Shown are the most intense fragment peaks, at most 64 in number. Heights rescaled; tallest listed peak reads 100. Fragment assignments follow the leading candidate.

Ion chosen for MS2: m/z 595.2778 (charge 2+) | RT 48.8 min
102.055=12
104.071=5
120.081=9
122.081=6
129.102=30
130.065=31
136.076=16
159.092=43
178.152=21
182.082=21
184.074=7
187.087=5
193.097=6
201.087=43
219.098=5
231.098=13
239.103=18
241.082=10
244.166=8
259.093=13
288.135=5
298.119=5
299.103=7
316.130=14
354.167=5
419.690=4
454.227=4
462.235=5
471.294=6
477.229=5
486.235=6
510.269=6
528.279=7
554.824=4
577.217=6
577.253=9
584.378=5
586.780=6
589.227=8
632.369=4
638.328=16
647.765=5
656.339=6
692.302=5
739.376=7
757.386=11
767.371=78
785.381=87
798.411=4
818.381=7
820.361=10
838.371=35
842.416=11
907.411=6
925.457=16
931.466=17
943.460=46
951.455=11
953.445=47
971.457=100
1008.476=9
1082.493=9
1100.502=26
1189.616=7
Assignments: 219.098 y2 | 818.381 y6 | 931.466 y7 | 259.093 b2 | 528.279 b4 | 656.339 b5 | 785.381 b6 | 971.457 b7 | 486.235 b7(2+) | 1100.502 b8 | 201.087 y2-H2O | 241.082 b2-H2O | 354.167 b3-H2O | 510.269 b4-H2O | 638.328 b5-H2O | 767.371 b6-H2O | 953.445 b7-H2O | 477.229 b7-H2O(2+) | 1082.493 b8-H2O | 102.055 a1 | 231.098 a2 | 757.386 a6 | 943.460 a7 | 288.135 EW-CO internal | 298.119 EW-H2O internal | 316.130 EW internal | 159.092 imm W
Suggested sequence: EELRQEWEA [very strong]
Modified residues: none | Elemental formula: C51H76N14O19 | Calculated mass: 1188.5411 Da | Error: -0.1 ppm | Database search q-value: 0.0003 | Neutral mass: 1188.541 Da | Order not shown by the fragments: none

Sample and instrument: Organism of origin: Homo sapiens. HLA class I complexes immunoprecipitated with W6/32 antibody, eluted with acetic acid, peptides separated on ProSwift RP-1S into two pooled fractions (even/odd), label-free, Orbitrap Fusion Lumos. Sample details: strain: HCT116; material: colon cancer cells. Keep in mind that nobody digested this sample with a protease before measuring it. The instrument used was Orbitrap Fusion Lumos.